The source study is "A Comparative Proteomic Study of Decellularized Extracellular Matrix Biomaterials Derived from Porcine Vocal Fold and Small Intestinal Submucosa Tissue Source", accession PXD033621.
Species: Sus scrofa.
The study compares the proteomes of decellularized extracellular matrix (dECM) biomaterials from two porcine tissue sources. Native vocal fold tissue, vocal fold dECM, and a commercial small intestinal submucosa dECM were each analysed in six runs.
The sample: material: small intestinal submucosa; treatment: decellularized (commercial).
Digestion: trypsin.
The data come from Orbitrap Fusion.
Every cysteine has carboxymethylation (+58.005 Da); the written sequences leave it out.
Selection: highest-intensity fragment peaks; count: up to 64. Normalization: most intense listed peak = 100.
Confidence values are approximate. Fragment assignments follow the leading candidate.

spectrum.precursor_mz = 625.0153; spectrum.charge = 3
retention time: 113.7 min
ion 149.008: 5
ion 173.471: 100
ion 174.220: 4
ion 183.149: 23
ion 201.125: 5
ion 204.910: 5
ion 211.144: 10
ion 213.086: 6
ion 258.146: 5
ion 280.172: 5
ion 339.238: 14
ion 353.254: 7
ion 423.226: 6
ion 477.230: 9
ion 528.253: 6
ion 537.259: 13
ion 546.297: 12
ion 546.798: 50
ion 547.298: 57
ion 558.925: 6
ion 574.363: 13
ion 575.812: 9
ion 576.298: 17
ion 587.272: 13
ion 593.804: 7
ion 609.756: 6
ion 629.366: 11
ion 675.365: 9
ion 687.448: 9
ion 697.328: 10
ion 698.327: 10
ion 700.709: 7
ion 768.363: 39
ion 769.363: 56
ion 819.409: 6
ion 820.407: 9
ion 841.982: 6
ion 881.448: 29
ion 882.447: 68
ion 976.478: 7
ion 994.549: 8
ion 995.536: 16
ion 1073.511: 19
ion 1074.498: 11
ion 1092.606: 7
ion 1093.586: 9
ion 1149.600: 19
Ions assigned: 477.230 y5; 576.298 y6; 675.365 y7; 1073.511 y11; 537.259 y11^2; 593.804 y12^2; 574.363 b5; 687.448 b6; 201.125 y2-NH3; 528.253 y11-H2O^2
ID: LLIYAILPDGEVVGDSAK (90%)
PTMs: none
Chemical formula: C86H141N19O27
Calculated mass: 1872.0244 Da
Mass error: -0.2 ppm
Bond coverage: 6 of 17
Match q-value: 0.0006
Measured neutral mass: 1872.024 Da
Residues the ladder does not order: L1-A5, P8-E11, G14-K18